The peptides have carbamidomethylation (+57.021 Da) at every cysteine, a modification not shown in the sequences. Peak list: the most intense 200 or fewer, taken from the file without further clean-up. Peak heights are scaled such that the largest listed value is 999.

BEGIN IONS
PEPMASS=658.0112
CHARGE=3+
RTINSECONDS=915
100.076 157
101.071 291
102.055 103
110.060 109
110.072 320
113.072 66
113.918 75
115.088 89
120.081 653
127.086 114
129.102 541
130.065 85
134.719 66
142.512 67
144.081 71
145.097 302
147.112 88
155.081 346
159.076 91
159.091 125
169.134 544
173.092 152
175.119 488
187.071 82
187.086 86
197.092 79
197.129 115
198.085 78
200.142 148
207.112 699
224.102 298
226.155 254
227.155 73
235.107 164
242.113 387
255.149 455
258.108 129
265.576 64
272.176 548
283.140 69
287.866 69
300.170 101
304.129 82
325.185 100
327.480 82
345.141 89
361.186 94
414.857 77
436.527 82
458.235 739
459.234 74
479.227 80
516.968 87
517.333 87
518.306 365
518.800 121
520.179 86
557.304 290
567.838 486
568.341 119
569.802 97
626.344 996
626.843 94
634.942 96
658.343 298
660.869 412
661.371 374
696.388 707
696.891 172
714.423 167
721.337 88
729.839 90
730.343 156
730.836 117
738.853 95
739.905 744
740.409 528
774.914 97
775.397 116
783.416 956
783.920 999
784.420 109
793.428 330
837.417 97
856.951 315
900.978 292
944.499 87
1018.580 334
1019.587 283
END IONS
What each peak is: 175.119 [y1], 557.304 [y5], 518.306 [y9²⁺], 567.838 [y10²⁺], 660.869 [y12²⁺], 696.388 [y13²⁺], 739.905 [y14²⁺], 783.416 [y15²⁺], 856.951 [y16²⁺], 173.092 [b2], 793.428 [y7-NH3], 1018.580 [y9-NH3], 774.914 [y15-NH3²⁺], 155.081 [b2-H2O], 242.113 [b3-H2O], 145.097 [a2], 159.076 [int. SA], 169.134 [int. VP-CO], 187.071 [int. GE], 197.129 [int. VP], 207.112 [int. SF-CO], 226.155 [int. PK], 235.107 [int. SF], 258.108 [int. AGE], 345.141 [int. SAGE], 102.055 [immonium E], 120.081 [immonium F], 568.341 [y10²⁺ M+1], 661.371 [y12²⁺ M+1], 696.891 [y13²⁺ M+1], 740.409 [y14²⁺ M+1], 783.920 [y15²⁺ M+1], 784.420 [y15²⁺ M+2], 1019.587 [y9-NH3 M+1]
Putative peptide: ATSFSSAGEVPKPRPPSTR
How sure: 99%
PTMs: none; Formula: C85H138N26O28; Error: -2.8 ppm; Matched intensity: 58%; Bonds covered: 10 of 18; From protein: Zinc finger protein 185 (ZNF185, O15231); Residues: 62-80; Organism: Homo sapiens; Precursor neutral mass: 1971.012 Da

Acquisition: Organism: Homo sapiens. Cell fractionation into secreted, cytoplasmic and nuclear proteins; bottom-up digestion; data-dependent LC-MS/MS on a Q Exactive Orbitrap; MaxQuant identification and label-free quantification. Enzyme used for proteolysis: trypsin. Fragmentation used: HCD.